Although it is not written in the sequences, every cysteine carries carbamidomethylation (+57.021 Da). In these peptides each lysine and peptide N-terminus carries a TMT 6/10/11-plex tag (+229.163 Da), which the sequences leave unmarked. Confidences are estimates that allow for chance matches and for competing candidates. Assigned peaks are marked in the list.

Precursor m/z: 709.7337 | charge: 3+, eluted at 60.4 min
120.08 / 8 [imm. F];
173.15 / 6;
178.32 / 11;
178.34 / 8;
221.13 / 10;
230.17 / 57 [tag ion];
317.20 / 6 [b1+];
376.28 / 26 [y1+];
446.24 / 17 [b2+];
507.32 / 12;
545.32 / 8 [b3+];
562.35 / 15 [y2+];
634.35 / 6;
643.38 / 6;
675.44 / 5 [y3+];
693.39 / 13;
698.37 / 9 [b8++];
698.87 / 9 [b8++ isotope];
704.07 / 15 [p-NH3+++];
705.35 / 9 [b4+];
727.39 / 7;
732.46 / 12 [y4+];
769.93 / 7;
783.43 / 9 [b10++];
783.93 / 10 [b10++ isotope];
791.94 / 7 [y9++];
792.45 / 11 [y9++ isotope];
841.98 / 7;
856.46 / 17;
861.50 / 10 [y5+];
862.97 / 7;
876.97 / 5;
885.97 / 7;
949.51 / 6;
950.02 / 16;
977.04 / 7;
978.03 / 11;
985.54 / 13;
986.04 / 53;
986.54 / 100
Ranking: {"SEVCFGKEGLWK": "99%"}
Modified residues: only the fixed ones
Chemical formula: C89[13C]12H158N19[15N]3O25S
Error: -0.5 ppm
Share of listed intensity explained: 42%
Cleavages seen: 9 of 11
Source protein: Guanine nucleotide-binding protein-like 3 (GNL3, Q9BVP2)
Residues: 231-242
Protein's organism: Homo sapiens
Order not fixed by the main ion series: F5-K7

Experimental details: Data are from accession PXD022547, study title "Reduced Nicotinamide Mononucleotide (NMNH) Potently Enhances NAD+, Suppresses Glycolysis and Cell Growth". Organism of origin: Homo sapiens. The sample: material: cultured cells. For digestion, trypsin was used. Tandem mass spectra were obtained on Orbitrap Fusion Lumos by means of HCD fragmentation.